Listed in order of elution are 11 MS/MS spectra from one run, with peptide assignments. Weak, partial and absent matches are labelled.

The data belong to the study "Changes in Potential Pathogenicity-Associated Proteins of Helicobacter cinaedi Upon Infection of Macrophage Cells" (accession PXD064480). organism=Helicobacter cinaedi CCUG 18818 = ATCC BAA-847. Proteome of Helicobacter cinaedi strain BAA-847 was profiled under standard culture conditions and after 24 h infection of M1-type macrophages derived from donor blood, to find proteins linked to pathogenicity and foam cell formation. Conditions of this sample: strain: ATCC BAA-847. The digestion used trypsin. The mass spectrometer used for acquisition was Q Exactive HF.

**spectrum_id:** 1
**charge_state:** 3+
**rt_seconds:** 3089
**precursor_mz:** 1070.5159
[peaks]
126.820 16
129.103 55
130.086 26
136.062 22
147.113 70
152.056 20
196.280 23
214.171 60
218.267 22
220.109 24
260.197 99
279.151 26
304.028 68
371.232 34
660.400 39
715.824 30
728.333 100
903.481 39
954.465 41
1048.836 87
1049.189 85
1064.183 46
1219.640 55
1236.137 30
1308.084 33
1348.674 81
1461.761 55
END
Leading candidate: M(+15.99)KEHTTQENSVESTQIESTKQDSALEIK selected as M+2 (leaning)
Identified fragments:
ion	m/z
y1-H2O	129.103
y1-NH3	130.086
y1	147.113
y2	260.197
y3-H2O	371.232
y6	660.400
b12++	715.824
y8	903.481
parent-NH3+++	1064.183
y11	1219.640
y12	1348.674
y13	1461.761

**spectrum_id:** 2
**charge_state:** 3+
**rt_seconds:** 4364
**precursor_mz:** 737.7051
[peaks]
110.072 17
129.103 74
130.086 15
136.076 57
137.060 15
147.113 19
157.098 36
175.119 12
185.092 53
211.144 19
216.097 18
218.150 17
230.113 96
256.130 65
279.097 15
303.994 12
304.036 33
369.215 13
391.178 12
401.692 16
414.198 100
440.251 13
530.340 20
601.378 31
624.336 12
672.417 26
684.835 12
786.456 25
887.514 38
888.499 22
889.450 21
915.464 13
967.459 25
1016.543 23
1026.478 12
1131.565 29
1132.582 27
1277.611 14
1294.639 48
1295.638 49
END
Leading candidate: SPALAM(+15.99)NTIYDETNAANLRK selected as M+2 (confident)
Elemental formula: C93H153N27O33S
Identified fragments:
ion	m/z
y1-H2O	129.103
y1-NH3	130.086
imm(Y)	136.076
y1	147.113
a2	157.098
b2	185.092
NT internal	216.097
b3	256.130
YD internal	279.097
b4	369.215
b5	440.251
y4	530.340
y5	601.378
y6	672.417
y7	786.456
y8	887.514
b9	915.464
y9	1016.543
y10	1131.565
y11-NH3	1277.611
y11	1294.639
y11 iso1	1295.638

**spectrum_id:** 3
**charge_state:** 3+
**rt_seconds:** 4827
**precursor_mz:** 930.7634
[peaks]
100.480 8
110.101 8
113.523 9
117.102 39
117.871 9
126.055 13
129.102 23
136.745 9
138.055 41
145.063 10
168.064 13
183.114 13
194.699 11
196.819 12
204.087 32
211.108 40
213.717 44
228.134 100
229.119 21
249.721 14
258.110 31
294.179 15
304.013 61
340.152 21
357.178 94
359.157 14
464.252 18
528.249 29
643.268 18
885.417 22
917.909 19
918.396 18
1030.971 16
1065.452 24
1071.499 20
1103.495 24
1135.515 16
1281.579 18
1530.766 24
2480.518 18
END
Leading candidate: VQEVEGSGGIYGFDASKGEHVDSM(+15.99)FK selected as M+1 (fairly confident)
Elemental formula: C121H181N31O43S
Identified fragments:
ion	m/z
y1-H2O	129.102
b2-NH3	211.108
b2	228.134
y2	294.179
b3-NH3	340.152
b3	357.178
y4-CH4SO	464.252
y4	528.249
y5	643.268
y19++	1030.971
y9	1065.452
y24++	1281.579

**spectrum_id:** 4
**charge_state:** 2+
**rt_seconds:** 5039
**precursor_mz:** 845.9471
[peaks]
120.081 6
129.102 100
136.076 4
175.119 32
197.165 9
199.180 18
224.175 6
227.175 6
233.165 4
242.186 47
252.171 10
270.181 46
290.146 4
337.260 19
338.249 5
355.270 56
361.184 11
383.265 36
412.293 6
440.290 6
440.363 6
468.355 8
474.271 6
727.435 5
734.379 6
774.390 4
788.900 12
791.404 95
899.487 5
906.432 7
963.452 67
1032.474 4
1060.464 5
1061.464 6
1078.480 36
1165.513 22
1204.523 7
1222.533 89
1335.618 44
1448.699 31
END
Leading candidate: IKLIGSN(+0.98)GDGPYLADR selected as M+1 (fairly confident)
Elemental formula: C74H120N20O25
Identified fragments:
ion	m/z
imm(Y)	136.076
y1	175.119
LI-CO internal	199.180
b2-H2O	224.175
LI internal	227.175
b2	242.186
y2	290.146
b3-H2O	337.260
b3	355.270
y3	361.184
KLIG internal	412.293
a4	440.363
b4	468.355
y4	474.271
b7	727.435
y6	734.379
y15++	788.900
y7	791.404
b9	899.487
y8	906.432
y9	963.452
y10-H2O	1060.464
y10-H2O iso1	1061.464
y10	1078.480
y11	1165.513
y12-H2O	1204.523
y12	1222.533
y13	1335.618
y14	1448.699

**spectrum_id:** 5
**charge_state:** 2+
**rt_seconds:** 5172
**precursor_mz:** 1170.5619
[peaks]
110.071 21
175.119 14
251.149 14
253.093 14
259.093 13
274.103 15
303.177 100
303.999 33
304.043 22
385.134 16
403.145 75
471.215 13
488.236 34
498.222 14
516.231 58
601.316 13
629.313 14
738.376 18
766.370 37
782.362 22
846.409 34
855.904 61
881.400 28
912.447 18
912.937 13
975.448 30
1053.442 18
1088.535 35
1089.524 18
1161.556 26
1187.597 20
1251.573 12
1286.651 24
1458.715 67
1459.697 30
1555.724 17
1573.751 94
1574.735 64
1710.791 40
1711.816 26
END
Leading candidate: SGEEIIHN(+0.98)GDVVIESQVNDGAR selected as M+1 (fairly confident)
Elemental formula: C96H155N29O39
Identified fragments:
ion	m/z
imm(H)	110.071
y1	175.119
IH internal	251.149
HN(+0.98) internal	253.093
EE internal	259.093
b3	274.103
y3	303.177
b4-H2O	385.134
b4	403.145
a5	488.236
b5-H2O	498.222
b5	516.231
a6	601.316
b6	629.313
a7	738.376
b7	766.370
b15-NH3++	782.362
y8	846.409
y16++	855.904
b8	881.400
y17++	912.447
y9	975.448
b10	1053.442
y10	1088.535
y20-NH3++	1089.524
parent-NH3++	1161.556
y11	1187.597
b12	1251.573
y12	1286.651
y14	1458.715
y15-H2O	1555.724
y15	1573.751
y16	1710.791

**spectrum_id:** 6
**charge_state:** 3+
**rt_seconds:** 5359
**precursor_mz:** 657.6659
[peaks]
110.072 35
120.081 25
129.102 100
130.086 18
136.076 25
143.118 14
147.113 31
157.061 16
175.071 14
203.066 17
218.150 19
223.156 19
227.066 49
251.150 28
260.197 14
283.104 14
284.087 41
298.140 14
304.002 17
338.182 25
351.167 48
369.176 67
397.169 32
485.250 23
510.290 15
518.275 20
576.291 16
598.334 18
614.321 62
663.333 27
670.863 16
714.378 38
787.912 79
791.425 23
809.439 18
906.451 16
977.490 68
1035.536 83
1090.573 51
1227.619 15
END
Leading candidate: EN(-17.03)GIFSIHLADKSTEQAK (leaning)
Identified fragments:
ion	m/z
imm(H)	110.072
imm(F)	120.081
y1-H2O	129.102
y1-NH3	130.086
y1	147.113
y2	218.150
IH-CO internal	223.156
b2	227.066
IH internal	251.150
b3	284.087
SIH internal	338.182
a4	369.176
b4	397.169
FSIH internal	485.250
y11++	614.321
y6	663.333
y12++	670.863
y13++	714.378
y14++	787.912
y7	791.425
y8	906.451
y9	977.490
y10	1090.573

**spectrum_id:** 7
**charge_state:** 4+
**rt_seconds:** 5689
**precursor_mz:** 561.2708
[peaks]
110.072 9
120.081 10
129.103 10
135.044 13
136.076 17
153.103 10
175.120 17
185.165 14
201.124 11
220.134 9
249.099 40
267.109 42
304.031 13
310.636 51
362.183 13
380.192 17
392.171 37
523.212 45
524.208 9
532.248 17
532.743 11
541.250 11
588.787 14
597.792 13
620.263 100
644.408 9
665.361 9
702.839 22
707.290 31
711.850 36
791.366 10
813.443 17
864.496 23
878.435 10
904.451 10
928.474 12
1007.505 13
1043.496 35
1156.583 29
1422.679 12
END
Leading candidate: EHLN(+0.98)DSRVEIIDISPMGC(+57.02)R (fairly confident)
Elemental formula: C92H152N28O33S2
Error: +1.0 ppm
Identified fragments:
ion	m/z
imm(H)	110.072
y1	175.120
IS internal	201.124
b2-H2O	249.099
b2	267.109
y5++	310.636
b3-H2O	362.183
b3	380.192
y3	392.171
y4	523.212
b9-H2O++	532.248
b9++	541.250
b10-H2O++	588.787
b10++	597.792
y5	620.263
b12-H2O++	702.839
y6	707.290
b12++	711.850
b12	1422.679

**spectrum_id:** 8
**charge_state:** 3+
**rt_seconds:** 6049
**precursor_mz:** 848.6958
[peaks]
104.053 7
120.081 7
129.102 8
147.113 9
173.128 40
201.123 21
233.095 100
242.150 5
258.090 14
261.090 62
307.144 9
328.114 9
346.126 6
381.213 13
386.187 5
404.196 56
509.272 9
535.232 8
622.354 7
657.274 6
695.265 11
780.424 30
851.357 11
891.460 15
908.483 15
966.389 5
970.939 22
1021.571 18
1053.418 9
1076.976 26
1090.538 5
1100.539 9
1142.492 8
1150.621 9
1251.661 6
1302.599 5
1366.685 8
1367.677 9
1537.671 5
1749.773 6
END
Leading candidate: C(+57.02)VMPDTRPGITFDSDGVC(+57.02)MPC(+57.02)K selected as M+1 (fairly confident)
Elemental formula: C104H167N29O35S5
Identified fragments:
ion	m/z
imm(M)	104.053
imm(F)	120.081
y1-H2O	129.102
y1	147.113
y2	307.144
y3-H2O	386.187
y3	404.196
y4	535.232
y5	695.265
y7	851.357
y8	966.389
y17++	970.939
y9	1053.418
y19++	1076.976
y20++	1142.492
b16	1749.773

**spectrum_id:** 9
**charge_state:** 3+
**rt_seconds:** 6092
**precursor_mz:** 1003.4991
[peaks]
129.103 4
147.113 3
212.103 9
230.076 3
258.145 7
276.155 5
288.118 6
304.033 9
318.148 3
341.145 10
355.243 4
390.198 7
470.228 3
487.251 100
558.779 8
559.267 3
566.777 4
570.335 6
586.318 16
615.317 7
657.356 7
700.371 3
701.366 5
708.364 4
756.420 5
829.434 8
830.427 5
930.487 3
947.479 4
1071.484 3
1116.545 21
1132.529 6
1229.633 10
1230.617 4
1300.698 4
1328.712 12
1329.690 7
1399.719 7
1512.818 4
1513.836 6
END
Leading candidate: RVVSGAMQTGEIVAINDEYAM(+15.99)VAVPNEK selected as M+1 (fairly confident); RVVSGAMQTGEIVAIN(+0.98)DEYAM(+15.99)VAVPNEK (doubtful)
Deamidation and a 13C precursor both add about 1 Da.
Elemental formula: C128H211N35O44S2
Identified fragments (best match):
ion	m/z
y1-H2O	129.103
y1	147.113
PN internal	212.103
ND internal	230.076
y2-H2O	258.145
y2	276.155
TGE internal	288.118
AM(+15.99)V internal	318.148
PNE internal	341.145
b3	355.243
y3	390.198
y4-NH3	470.228
y4	487.251
b11++	558.779
b6	570.335
y5	586.318
b12++	615.317
y6	657.356
b14++	700.371
b7	701.366
y7	756.420
b8	829.434
b9	930.487
b11	1116.545
b12	1229.633
a13	1300.698
b13	1328.712
b14	1399.719
b15	1512.818

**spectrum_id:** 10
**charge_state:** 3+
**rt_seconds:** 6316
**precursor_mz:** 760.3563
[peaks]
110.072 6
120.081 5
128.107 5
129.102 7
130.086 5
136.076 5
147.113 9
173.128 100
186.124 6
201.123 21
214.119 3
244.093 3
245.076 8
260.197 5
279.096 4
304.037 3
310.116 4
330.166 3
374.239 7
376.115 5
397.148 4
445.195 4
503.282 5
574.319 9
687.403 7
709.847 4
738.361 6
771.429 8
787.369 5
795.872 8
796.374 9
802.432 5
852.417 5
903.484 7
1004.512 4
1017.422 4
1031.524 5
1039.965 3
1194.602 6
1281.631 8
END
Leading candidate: SIEDMLN(+0.98)GHSYQTDIAENLK (confident)
Elemental formula: C96H151N25O37S
Error: +2.1 ppm
Identified fragments:
ion	m/z
imm(H)	110.072
y1-H2O	129.102
y1-NH3	130.086
imm(Y)	136.076
y1	147.113
a2	173.128
b2	201.123
EN internal	244.093
ED internal	245.076
y2	260.197
N(+0.98)GH internal	310.116
b3	330.166
y3	374.239
EDM internal	376.115
N(+0.98)GHS internal	397.148
b4	445.195
y4	503.282
y5	574.319
y6	687.403
y12++	709.847
y13++	738.361
y14-NH3++	787.369
y14++	795.872
y14++ iso1	796.374
y7	802.432
y15++	852.417
y8	903.484
y9	1031.524
y18++	1039.965
y10	1194.602
y11	1281.631

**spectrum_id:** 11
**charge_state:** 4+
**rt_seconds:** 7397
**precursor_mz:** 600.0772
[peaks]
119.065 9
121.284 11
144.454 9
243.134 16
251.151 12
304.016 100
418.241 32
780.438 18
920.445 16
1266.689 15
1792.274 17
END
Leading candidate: IHFITPAVIEEILGDSSGVSGVR selected as M+1 (tentative)
Identified fragments:
ion	m/z
b2	251.151
y4	418.241
b7	780.438
y10	920.445